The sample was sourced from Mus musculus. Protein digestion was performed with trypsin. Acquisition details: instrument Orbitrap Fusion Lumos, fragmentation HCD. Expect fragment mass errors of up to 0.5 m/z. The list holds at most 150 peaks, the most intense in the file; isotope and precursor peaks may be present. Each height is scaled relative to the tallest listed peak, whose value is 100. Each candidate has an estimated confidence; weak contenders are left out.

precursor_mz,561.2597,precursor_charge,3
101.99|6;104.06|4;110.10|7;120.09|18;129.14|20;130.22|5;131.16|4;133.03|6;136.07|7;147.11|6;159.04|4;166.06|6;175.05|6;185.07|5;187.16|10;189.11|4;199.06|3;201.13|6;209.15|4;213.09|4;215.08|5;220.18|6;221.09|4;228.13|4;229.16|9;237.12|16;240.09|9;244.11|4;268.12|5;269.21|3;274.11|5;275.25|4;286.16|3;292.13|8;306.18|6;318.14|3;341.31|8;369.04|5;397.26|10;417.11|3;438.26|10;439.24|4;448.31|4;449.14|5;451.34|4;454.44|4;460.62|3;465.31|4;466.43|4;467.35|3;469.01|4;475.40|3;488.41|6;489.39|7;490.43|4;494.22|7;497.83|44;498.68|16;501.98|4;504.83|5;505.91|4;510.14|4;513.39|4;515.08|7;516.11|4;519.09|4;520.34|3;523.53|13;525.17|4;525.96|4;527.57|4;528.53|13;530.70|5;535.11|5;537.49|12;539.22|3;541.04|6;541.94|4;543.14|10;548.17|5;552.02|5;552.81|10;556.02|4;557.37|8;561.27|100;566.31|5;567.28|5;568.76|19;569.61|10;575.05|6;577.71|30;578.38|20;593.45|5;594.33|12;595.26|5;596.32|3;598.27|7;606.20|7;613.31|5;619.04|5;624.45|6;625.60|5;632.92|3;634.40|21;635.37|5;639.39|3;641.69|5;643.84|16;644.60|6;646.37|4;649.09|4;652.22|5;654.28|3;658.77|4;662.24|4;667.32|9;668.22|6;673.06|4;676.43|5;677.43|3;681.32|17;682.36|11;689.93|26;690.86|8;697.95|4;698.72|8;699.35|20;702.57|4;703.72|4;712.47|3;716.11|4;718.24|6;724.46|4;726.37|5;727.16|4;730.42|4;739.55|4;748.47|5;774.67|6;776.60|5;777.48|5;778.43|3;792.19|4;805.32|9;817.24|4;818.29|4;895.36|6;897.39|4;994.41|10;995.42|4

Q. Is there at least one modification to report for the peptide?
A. Yes, the peptide is modified: carbamidomethylation on C6.

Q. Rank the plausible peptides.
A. EGVELC[+57.0215]PGNKYEMR 99%

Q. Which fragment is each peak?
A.
immonium M	104.06
immonium Y	136.07
a2	159.04
y1	175.05
b2	187.16
b3	286.16
y2	306.18
y3-H2O	417.11
y8^2	497.83
y9^2	577.71
y4	598.27
b11^2	624.45
y10^2	634.40
y5	726.37
y12^2	748.47
y7	897.39
y8	994.41
y8 M+1	995.42

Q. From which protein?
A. MKIAA0657 protein (mKIAA0657, Q80TU8), residues 730 to 743.